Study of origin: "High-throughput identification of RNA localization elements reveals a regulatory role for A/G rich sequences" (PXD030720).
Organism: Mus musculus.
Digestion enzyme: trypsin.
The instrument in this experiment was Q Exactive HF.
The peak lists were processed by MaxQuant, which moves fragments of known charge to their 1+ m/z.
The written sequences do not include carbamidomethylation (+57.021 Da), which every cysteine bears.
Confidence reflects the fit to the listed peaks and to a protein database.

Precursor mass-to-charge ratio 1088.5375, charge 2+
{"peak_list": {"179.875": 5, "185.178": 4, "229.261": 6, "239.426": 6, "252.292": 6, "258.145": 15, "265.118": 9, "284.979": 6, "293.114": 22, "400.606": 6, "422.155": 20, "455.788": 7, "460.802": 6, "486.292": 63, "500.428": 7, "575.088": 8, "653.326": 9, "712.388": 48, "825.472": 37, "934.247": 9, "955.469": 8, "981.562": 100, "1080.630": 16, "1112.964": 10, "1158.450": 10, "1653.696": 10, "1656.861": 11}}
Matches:
  YEEVDMESLVGVLPEPLEK (fairly high)
PTMs: none; Calculated monoisotopic mass: 2175.0657 Da; Mass error: -2.4 ppm; Bonds covered: 7 of 18; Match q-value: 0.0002; Species: Mus musculus; Observed mass: 2175.060 Da; Order not fixed by the main ion series: Y1-E2, V4-L9, G11-V12, P14-E15, P16-K19
Peak labels: 258.145 (y2-H2O); 265.118 (a2); 293.114 (b2); 422.155 (b3); 486.292 (y4); 712.388 (y6); 825.472 (y7); 981.562 (y9); 1080.630 (y10)